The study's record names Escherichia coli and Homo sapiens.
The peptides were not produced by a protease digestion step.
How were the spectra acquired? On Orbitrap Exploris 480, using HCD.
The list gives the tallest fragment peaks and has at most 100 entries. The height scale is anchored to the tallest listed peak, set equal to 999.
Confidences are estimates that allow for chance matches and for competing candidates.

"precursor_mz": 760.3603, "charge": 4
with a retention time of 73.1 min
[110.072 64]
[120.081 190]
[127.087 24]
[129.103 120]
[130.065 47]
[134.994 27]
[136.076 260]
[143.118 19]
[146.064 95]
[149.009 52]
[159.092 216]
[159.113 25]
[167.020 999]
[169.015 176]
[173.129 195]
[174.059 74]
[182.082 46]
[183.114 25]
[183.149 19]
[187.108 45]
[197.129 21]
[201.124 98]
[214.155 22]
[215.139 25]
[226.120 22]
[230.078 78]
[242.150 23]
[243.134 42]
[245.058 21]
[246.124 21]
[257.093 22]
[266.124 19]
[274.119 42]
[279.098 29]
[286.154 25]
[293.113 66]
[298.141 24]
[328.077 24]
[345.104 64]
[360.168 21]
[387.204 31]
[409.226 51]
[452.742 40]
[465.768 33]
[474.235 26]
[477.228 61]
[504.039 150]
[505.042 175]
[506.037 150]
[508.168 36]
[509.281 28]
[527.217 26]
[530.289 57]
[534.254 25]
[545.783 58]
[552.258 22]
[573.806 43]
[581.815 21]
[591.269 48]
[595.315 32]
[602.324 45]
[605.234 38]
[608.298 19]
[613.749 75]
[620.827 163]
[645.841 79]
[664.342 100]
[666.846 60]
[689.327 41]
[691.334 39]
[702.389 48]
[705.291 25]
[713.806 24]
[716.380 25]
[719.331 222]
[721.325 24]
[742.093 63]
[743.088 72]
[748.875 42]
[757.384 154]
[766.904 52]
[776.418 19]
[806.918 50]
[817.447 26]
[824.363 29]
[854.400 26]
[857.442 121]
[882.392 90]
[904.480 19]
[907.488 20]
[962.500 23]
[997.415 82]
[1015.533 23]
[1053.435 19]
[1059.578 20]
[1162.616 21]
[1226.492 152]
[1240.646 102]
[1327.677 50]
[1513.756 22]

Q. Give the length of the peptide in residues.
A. The peptide is 24 residues long.

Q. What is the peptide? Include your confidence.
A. [Acetyl]-MFRNQYDNDVTVWSPQGRIHQIEY (confidence 0.99)

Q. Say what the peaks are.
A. 136.076 imm(Y), 719.331 b5, 159.092 imm(W), 173.129 internal VT-CO, 120.081 imm(F), 620.827 y10^2, 757.384 y12^2, 1226.492 b9, 857.442 y14^2, 1240.646 y10, 664.342 y11^2, 201.124 internal VT, 146.064 a1, 882.392 b6, 997.415 b7, 230.078 internal DN, 613.749 b9^2, 174.059 b1, 293.113 y2-H2O, 345.104 internal DND, 110.072 imm(H), 477.228 b3, 1327.677 y11, 806.918 y13^2, 591.269 b4, 182.082 y1, 274.119 internal WS, 243.134 internal IE, 748.875 y12-NH3^2, 689.327 y5, 691.334 a5, 605.234 b9-NH3^2, 508.168 internal YDND, 387.204 internal TVW, 279.098 internal YD, 854.400 a6, 474.235 internal TVWS, 705.291 b11-NH3^2, 286.154 internal VW, 215.139 internal IE-CO, 183.114 internal VT-H2O, 534.254 y4-H2O, 713.806 b11^2, 242.150 internal QI, 1015.533 y8, 214.155 internal QI-CO, 226.120 internal PQ, 1513.756 y12, 360.168 b5^2, 246.124 internal WS-CO, 266.124 internal HQ